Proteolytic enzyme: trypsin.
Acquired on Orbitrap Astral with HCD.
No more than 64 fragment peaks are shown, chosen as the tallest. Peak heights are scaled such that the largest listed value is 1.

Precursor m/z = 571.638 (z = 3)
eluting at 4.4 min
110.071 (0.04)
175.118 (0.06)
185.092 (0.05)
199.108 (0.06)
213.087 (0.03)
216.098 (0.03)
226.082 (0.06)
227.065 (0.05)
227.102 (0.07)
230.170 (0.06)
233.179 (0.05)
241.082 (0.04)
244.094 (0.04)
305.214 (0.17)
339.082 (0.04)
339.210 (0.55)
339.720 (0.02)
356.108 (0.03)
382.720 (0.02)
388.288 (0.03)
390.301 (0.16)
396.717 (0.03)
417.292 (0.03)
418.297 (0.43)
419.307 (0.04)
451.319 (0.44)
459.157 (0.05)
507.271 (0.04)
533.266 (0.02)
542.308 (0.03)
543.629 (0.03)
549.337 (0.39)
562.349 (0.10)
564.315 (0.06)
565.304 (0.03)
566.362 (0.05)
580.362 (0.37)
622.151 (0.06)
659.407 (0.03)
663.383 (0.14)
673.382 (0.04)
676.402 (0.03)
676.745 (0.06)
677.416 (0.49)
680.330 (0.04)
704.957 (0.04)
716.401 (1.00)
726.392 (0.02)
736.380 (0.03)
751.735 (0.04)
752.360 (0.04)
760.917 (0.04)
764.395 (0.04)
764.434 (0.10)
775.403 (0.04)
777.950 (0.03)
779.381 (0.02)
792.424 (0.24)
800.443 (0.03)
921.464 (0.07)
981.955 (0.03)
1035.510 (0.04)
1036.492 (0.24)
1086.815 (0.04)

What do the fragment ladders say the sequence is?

Precursor m/z 571.638, charge 3+, neutral mass 1711.892 Da.

We read the y series from the C-terminus, starting from water plus a proton (19.018):
y1 451.319: +432.301 = K(+304.21)
y2 580.362: +129.043 = E
y3 677.416: +97.054 = P
What remains between the final y ion and the whole peptide (MH+)? 1035.48 = a gap, not read here

Reading from the N-terminal end, the b series starts at a proton (1.007):
b1 418.297: +417.290 = L/I with the terminal +304.21
b2 549.337: +131.040 = M
b3 663.383: +114.046 = N
b4 792.424: +129.041 = E
b5 921.464: +129.040 = E
b6 1036.492: +115.028 = D
From the final b ion to the full peptide (MH+, water subtracted): 658.40 = a gap, not read here

Result: [TMTpro]-IMNEEDPEK[TMTpro], 1711.895 Da (calculated). The steps do not tell L from I, so the letters chosen there are not shown by the ladders.

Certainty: 0.99
Annotation:
int(DP-CO) 185.09
int(PE-CO) 199.11
int(DP) 213.09
int(NE-CO) 216.10
int(NE-H2O) 226.08
int(PE) 227.10
int(NE) 244.09
tag ion 305.21
y3^2 339.21
a1 390.30
b1 418.30
y1 451.32
b2 549.34
y2-H2O 562.35
y2 580.36
y3-H2O 659.41
b3 663.38
y3 677.42
b4-NH3 775.40
b4 792.42
b5 921.46
b6 1036.49